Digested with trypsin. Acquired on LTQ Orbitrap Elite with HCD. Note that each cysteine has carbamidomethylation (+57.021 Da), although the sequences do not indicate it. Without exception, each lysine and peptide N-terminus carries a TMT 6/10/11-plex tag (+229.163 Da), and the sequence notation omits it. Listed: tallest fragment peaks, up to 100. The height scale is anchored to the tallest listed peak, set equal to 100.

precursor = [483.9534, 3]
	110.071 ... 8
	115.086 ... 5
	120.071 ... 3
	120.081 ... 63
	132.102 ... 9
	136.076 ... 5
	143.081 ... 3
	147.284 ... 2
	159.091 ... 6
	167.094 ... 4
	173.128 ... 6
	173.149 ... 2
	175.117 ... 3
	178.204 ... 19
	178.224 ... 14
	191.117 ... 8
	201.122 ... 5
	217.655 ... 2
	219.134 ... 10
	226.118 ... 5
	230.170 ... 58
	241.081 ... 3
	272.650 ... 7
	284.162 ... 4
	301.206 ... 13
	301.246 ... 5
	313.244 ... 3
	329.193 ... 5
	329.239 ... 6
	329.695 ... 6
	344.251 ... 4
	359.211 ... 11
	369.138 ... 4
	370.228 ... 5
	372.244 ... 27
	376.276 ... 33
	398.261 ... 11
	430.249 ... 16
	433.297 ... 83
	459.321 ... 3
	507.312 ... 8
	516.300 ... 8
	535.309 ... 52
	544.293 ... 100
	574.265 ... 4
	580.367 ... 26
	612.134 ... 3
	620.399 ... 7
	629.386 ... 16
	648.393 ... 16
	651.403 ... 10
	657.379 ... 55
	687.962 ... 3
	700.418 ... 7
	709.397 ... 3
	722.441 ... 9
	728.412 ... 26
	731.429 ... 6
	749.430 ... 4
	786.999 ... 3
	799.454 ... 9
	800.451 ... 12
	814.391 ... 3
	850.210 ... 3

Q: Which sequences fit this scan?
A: EANLAAAFGK
Posterior probability: 0.99

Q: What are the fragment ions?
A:
int AA-CO: 115.086
immonium F: 120.081
int AA: 143.081
cleaved tag: 230.170
b1: 359.211
y1: 376.276
b2: 430.249
y2: 433.297
a3: 516.300
b3: 544.293
y3: 580.367
a4: 629.386
y4: 651.403
b4: 657.379
a5: 700.418
y5: 722.441
b5: 728.412
b6: 799.454